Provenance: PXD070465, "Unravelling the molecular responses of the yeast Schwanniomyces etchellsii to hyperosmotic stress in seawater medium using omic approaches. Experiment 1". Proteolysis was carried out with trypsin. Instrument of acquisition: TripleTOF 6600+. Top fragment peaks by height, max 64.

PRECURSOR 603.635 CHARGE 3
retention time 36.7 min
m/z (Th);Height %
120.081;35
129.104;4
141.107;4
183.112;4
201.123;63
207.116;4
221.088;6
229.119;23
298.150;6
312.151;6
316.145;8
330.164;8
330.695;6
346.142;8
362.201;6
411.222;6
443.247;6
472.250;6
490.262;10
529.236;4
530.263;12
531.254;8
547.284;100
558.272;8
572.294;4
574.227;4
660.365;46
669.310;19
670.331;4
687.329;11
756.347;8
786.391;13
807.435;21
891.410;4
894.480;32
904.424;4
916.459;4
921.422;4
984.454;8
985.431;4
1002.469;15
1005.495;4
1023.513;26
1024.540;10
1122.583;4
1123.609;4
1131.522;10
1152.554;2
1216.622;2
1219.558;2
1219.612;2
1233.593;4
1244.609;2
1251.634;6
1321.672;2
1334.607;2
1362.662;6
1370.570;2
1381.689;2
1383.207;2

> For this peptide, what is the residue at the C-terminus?
Residue: lysine (K).

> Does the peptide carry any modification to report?
No reportable modification.

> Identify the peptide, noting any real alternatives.
  DLSIEEVESFIGQTNK - 99%

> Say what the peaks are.
362.201: y3 | 490.262: y4 | 547.284: y5 | 660.365: y6 | 807.435: y7 | 894.480: y8 | 1023.513: y9 | 1122.583: y10 | 1251.634: y11 | 229.119: b2 | 316.145: b3 | 558.272: b5 | 687.329: b6 | 786.391: b7 | 1002.469: b9 | 129.104: y1-H2O | 472.250: y4-H2O | 530.263: y5-NH3 | 1005.495: y9-H2O | 1233.593: y11-H2O | 1362.662: y12-H2O | 411.222: b4-H2O | 669.310: b6-H2O | 984.454: b9-H2O | 1131.522: b10-H2O | 1244.609: b11-H2O | 201.123: a2 | 120.081: Imm-F

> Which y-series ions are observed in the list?
y3, y4, y5, y6, y7, y8, y9, y10 and y11.

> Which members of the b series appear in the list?
b2, b3, b5, b6, b7 and b9.